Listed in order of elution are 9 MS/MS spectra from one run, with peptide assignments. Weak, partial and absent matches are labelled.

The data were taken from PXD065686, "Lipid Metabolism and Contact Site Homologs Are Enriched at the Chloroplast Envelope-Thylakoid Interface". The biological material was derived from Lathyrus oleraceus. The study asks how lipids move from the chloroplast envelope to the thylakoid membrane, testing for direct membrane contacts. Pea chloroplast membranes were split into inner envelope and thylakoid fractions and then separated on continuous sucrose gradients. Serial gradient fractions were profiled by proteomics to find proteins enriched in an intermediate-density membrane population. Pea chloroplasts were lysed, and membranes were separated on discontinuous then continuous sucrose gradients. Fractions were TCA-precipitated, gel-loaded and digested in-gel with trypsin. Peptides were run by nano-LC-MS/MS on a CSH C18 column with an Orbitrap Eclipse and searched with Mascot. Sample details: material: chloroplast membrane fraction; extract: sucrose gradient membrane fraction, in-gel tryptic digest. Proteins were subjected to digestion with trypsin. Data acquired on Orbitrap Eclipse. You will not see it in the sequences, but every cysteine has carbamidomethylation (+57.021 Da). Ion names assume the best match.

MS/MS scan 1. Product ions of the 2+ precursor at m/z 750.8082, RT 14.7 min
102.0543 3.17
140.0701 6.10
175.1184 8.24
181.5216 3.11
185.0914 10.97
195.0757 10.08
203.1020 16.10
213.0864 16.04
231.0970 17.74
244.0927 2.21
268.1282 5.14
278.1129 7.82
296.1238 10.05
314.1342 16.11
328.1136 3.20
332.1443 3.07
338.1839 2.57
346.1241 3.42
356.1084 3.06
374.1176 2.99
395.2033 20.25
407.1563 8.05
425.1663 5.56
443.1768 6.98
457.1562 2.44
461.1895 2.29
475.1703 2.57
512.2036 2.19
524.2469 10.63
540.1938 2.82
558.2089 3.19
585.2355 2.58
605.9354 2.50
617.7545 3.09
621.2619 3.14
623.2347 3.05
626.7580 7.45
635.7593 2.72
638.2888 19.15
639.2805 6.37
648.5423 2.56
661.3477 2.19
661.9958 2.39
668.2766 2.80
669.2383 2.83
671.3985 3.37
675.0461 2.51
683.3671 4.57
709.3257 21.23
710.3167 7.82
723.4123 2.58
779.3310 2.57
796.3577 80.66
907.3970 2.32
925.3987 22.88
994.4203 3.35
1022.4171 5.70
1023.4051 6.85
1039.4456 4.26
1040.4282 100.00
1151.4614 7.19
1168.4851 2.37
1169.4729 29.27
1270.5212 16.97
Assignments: no assignments
Possible peptides: unknown

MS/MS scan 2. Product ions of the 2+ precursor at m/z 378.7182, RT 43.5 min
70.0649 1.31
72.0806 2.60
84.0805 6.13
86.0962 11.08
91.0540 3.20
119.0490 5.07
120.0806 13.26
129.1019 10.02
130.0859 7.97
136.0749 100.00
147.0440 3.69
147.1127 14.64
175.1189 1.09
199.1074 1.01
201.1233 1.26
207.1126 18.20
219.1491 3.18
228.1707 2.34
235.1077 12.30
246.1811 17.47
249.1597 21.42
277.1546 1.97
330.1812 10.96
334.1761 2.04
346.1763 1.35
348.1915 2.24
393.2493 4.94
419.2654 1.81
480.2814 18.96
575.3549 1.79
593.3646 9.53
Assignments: no assignments
Possible peptides: no peptide assigned

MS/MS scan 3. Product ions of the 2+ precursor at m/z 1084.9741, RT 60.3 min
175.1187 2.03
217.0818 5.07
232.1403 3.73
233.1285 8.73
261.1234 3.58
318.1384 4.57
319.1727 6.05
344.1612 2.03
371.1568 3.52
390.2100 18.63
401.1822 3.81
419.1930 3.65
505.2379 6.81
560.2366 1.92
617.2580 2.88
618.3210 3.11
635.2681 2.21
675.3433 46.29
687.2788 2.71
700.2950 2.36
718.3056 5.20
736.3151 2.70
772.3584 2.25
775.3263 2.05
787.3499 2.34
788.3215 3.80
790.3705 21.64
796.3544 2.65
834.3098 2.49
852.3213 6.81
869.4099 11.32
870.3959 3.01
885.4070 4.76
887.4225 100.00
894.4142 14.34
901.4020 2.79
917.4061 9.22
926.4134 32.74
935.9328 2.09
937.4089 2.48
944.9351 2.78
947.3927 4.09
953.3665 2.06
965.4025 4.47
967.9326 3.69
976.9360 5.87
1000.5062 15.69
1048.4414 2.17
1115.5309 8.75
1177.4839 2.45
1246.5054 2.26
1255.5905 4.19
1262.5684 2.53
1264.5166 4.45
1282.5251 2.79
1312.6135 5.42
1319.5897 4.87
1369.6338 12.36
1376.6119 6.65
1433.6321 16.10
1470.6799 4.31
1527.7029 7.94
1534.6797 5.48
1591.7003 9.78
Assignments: no assignments
Possible peptides: unknown

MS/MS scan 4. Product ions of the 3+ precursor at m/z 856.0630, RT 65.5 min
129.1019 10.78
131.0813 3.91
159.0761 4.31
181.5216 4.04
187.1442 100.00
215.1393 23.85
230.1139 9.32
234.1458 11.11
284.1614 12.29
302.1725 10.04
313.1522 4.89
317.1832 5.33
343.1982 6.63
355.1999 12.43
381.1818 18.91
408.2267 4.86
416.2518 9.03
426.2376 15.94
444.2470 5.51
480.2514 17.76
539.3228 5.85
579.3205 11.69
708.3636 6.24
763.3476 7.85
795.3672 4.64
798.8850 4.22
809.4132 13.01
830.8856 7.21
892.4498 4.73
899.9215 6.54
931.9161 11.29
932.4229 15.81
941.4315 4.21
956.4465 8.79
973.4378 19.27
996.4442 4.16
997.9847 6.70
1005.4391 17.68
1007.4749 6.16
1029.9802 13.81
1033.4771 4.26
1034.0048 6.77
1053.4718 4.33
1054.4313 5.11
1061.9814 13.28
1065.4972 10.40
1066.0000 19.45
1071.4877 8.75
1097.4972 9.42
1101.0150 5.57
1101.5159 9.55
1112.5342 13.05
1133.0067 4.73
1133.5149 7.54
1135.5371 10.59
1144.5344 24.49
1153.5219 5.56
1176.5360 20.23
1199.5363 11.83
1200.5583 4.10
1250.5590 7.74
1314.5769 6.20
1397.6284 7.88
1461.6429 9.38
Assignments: no assignments
Possible peptides: no peptide assigned

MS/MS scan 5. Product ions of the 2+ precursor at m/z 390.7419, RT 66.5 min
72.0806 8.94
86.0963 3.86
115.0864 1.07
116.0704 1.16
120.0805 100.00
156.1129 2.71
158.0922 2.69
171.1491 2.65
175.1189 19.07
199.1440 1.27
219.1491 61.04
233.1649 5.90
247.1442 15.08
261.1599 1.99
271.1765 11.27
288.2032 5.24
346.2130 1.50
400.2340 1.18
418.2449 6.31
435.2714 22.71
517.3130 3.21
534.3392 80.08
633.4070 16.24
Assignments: no assignments
Possible peptides: no confident match

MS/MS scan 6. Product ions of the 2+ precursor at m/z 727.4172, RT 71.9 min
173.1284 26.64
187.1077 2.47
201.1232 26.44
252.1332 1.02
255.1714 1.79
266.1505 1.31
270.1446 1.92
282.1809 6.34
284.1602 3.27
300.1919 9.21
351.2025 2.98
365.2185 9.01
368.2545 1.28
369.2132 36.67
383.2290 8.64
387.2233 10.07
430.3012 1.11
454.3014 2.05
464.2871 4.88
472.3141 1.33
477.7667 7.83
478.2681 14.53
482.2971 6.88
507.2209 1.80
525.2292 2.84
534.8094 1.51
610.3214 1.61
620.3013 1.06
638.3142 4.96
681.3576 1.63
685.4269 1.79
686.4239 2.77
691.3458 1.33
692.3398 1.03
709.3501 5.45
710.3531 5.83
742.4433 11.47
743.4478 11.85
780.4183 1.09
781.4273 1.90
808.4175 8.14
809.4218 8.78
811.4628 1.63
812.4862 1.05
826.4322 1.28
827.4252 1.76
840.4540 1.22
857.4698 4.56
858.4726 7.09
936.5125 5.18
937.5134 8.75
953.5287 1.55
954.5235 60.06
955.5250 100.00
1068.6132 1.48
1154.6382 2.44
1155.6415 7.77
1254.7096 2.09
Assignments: no assignments
Possible peptides: no reliable match
Seems to contain ions of: TVVSIPNGPSALAVK, 2+, precursor 726.93. Ions: b2 201.1232, b3 300.1919, b4 387.2233, y4 430.3012, y7 685.4269, y8 742.4433

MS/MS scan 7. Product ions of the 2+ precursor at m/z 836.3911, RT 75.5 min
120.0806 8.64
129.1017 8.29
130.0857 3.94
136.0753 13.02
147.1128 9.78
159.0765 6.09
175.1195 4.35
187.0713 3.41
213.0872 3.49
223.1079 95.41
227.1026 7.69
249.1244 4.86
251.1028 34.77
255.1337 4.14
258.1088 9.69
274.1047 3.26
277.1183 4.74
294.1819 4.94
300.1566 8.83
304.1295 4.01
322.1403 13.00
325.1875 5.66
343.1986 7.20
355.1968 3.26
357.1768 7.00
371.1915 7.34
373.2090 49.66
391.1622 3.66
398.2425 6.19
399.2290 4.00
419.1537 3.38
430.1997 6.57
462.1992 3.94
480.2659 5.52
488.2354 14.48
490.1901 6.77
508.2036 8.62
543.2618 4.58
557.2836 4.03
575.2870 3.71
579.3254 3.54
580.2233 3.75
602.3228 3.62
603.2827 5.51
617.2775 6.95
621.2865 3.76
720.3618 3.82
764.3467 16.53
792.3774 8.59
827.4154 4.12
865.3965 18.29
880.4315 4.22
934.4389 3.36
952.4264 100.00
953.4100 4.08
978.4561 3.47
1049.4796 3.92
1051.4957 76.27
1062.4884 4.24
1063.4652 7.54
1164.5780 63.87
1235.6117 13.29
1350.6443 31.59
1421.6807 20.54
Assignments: no assignments
Possible peptides: unidentified

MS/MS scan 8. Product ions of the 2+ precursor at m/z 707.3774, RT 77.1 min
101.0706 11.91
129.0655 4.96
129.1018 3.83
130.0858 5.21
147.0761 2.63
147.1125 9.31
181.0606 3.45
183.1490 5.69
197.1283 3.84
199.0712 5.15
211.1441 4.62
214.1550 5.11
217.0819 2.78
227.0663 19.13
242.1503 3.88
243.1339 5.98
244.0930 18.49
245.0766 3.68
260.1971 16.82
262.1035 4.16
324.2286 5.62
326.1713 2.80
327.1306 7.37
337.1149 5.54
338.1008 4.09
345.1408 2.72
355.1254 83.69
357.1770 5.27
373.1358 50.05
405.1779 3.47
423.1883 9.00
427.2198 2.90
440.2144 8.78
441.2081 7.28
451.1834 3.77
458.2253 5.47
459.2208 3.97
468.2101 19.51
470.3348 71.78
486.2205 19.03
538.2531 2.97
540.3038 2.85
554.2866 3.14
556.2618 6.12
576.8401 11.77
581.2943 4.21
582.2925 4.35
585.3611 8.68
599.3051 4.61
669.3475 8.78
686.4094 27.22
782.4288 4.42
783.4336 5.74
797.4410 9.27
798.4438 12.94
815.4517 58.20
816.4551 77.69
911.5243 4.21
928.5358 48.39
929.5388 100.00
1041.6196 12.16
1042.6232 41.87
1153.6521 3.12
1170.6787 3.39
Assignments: no assignments
Possible peptides: unknown

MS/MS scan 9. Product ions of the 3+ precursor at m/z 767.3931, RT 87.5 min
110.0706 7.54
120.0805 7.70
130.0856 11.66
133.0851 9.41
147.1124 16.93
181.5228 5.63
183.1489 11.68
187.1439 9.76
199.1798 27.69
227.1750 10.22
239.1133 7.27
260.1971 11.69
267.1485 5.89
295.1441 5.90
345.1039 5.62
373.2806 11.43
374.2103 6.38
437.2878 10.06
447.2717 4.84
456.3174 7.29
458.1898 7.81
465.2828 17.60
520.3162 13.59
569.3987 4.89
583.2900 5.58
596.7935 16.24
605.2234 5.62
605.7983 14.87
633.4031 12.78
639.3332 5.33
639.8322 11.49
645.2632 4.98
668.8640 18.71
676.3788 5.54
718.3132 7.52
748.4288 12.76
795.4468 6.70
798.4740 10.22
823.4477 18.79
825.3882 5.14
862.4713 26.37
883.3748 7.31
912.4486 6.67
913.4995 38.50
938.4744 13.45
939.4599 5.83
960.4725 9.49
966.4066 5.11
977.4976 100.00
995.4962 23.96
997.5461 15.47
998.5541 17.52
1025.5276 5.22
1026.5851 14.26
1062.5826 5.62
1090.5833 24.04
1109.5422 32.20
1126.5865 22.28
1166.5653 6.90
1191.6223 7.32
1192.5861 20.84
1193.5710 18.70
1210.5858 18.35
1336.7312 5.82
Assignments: no assignments
Possible peptides: unidentified